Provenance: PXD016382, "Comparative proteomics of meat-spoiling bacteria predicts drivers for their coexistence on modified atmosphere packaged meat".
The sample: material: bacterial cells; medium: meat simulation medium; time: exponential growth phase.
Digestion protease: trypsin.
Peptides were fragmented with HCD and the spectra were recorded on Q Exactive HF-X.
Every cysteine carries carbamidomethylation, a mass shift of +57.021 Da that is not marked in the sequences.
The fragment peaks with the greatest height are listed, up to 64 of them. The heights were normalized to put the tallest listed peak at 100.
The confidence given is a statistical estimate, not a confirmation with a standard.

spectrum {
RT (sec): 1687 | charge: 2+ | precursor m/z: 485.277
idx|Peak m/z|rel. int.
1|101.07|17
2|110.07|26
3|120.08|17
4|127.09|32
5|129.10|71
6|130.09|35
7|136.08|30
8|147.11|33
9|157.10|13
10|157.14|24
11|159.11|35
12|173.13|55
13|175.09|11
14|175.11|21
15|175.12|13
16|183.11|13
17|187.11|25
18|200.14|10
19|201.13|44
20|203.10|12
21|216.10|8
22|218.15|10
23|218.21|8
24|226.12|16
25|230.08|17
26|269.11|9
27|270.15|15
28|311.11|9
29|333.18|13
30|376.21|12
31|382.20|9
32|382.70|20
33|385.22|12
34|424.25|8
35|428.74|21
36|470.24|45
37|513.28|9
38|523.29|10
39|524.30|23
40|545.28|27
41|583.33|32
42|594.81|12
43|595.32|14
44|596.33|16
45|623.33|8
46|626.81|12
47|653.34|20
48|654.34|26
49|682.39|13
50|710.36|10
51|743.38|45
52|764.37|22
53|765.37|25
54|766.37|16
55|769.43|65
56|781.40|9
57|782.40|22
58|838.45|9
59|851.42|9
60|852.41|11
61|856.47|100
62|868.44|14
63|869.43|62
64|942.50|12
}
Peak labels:
- 147.11: y1
- 333.18: y3
- 470.24: y4
- 583.33: y5
- 682.39: y6
- 769.43: y7
- 385.22: y7++
- 856.47: y8
- 428.74: y8++
- 201.13: b2
- 129.10: y1-H2O
- 130.09: y1-NH3
- 376.21: y7-H2O++
- 838.45: y8-H2O
- 183.11: b2-H2O
- 270.15: b3-H2O
- 173.13: a2
- 110.07: immonium H
Proposed peptide: ISSVIHADK (confidence 0.98)
Formula: C42H72N12O14; Theoretical neutral mass: 968.5291 Da; Matched intensity: 43%; Bonds covered: 7 of 8; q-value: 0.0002; Source protein: ABC transporter ATP-binding protein (RAK27_02130, A0AAW9JUZ0)